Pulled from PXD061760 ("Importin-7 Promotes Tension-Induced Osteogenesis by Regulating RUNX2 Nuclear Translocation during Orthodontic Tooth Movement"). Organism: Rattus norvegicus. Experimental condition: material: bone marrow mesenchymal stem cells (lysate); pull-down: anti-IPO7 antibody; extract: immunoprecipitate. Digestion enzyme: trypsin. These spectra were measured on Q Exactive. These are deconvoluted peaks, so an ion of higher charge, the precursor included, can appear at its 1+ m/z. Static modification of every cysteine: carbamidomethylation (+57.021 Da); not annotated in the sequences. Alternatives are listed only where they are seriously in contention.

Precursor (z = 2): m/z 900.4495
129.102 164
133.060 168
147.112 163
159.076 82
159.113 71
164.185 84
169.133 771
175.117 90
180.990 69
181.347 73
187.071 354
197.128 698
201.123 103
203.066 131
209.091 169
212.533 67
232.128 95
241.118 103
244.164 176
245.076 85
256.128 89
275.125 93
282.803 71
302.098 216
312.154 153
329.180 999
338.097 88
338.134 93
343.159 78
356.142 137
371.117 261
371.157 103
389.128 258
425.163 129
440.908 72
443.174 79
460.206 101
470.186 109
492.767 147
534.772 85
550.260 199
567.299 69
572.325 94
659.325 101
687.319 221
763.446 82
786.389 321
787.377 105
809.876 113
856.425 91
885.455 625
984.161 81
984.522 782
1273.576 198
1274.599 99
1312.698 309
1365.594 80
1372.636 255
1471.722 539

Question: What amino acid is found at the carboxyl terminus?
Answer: Asparagine, symbol N.

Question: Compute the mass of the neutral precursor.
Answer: 1798.884 Da, which is the difference m/z − 1.00728 multiplied by 2.

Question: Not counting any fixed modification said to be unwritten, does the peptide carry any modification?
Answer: None.

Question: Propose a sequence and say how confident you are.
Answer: GEDSVPDTVHHVVVPVN [99%]

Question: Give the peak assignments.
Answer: y1 at 133.060, a2 at 159.076, b2 at 187.071, y2 at 232.128, b3 at 302.098, y3-NH3 at 312.154, y3 at 329.180, b4-H2O at 371.117, b4 at 389.128, b5-H2O at 470.186, PDTVH internal at 550.260, PDTVHH internal at 687.319, y7 at 763.446, b12 at 1273.576, y12 at 1312.698, b13 at 1372.636, b14 at 1471.722